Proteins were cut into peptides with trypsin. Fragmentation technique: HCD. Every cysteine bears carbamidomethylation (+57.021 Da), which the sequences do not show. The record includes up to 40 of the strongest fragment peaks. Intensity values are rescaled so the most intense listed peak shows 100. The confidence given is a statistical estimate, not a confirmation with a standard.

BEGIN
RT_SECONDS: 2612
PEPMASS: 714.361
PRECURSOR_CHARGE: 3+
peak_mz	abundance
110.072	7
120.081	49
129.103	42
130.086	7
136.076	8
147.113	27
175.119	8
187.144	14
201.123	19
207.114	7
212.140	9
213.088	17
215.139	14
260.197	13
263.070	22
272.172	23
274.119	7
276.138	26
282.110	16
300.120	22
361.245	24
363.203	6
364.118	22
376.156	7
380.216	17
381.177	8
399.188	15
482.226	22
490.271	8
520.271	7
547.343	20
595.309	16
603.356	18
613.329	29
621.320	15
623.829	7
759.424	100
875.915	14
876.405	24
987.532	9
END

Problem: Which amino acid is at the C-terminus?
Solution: That is lysine (K).

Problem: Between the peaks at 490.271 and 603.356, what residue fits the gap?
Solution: The separation is 113.085, consistent with leucine or isoleucine (L/I) at residue mass 113.084.

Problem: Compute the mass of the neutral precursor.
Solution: The expression (m/z − 1.00728) × 3 evaluates to 2140.061 Da.

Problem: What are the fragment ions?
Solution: 129.103 (y1-H2O) | 130.086 (y1-NH3) | 147.113 (y1) | 212.140 (b2-CH4SO) | 260.197 (y2) | 276.138 (b2) | 282.110 (int PDS-H2O) | 300.120 (int PDS) | 361.245 (y3) | 364.118 (int TM(+15.99)D) | 376.156 (int M(+15.99)DI) | 380.216 (y7 2+) | 399.188 (int PDSV) | 490.271 (b4) | 547.343 (y5) | 603.356 (b5) | 759.424 (y7) | 987.532 (y9)

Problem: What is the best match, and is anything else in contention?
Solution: M(+15.99)KTILSSETM(+15.99)DIPDSVTIK, probability 99%

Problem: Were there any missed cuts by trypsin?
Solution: Yes: after K2 (1 in all).

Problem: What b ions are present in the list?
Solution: b2, b4 and b5.